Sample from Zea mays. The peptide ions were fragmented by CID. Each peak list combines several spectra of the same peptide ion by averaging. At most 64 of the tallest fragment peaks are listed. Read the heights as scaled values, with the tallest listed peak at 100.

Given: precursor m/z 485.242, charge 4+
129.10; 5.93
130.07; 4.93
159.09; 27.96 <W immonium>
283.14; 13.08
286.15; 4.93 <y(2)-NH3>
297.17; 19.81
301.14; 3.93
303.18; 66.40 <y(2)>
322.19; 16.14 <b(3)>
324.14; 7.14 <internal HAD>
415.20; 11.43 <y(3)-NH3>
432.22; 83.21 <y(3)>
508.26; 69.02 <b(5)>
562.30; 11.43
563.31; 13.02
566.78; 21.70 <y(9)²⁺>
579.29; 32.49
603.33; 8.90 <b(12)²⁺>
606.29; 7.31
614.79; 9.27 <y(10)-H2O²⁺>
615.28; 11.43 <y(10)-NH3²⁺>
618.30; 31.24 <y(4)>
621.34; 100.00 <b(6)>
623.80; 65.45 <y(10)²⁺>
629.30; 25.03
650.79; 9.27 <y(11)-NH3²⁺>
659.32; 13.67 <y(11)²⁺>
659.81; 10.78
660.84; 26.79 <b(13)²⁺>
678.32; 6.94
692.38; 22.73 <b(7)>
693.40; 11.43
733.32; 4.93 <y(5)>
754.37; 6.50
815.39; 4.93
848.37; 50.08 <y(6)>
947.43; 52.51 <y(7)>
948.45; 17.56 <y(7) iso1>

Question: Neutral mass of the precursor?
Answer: Multiplying (m/z − 1.00728) by 4 gives a neutral mass of 1936.939 Da.

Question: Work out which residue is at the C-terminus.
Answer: Arginine, i.e. R.

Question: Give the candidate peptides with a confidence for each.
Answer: {"AIHADIANGKVDDWEQR": "99%"}

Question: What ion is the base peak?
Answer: For m/z 621.34, the assignment is b(6): the first 6 residues (AIHADI), charge 1+.

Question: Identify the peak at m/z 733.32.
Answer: The peak at m/z 733.32 is y(5): the last 5 residues (DWEQR), charge 1+.